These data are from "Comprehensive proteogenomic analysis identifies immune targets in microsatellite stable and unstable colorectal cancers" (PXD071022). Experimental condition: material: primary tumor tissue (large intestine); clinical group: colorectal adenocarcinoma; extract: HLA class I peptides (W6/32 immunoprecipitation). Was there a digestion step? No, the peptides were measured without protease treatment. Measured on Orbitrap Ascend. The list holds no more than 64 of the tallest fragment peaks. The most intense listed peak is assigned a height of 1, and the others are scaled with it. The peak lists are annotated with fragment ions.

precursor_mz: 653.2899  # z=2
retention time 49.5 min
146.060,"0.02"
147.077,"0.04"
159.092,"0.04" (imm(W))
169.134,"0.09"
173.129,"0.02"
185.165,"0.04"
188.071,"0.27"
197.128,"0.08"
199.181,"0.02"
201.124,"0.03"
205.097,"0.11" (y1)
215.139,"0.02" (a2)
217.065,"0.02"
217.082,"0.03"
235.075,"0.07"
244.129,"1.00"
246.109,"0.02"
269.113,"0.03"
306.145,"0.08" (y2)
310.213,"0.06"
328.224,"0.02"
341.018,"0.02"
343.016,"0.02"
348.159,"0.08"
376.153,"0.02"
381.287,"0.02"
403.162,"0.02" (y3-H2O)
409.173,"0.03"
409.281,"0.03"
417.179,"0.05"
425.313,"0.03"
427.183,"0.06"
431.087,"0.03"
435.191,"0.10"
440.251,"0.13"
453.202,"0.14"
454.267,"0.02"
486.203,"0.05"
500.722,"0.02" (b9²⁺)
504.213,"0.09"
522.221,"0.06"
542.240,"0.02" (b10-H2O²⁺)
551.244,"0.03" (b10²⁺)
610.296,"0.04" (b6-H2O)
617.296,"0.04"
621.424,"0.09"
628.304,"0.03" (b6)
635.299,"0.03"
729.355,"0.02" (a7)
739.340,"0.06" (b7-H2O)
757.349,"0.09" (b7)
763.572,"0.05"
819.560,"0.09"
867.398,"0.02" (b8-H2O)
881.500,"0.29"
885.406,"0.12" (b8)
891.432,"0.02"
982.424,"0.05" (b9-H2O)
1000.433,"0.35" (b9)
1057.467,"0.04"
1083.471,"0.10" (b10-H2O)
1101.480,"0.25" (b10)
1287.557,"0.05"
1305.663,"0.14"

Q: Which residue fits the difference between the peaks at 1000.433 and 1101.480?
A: It works out to 101.047, which fits threonine (T) (residue mass 101.048).

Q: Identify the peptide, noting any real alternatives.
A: ELRDGGEQDTW
Conf.: 99%
Alternatives: n/a

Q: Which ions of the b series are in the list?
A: b6, b7, b8, b9 and b10.

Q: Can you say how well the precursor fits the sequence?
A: m/z (calc) = 653.2889; error = +1.5 ppm.

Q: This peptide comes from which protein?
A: Endoplasmic reticulum membrane sensor NFE2L1 (NFE2L1, Q14494), residues 206 to 216.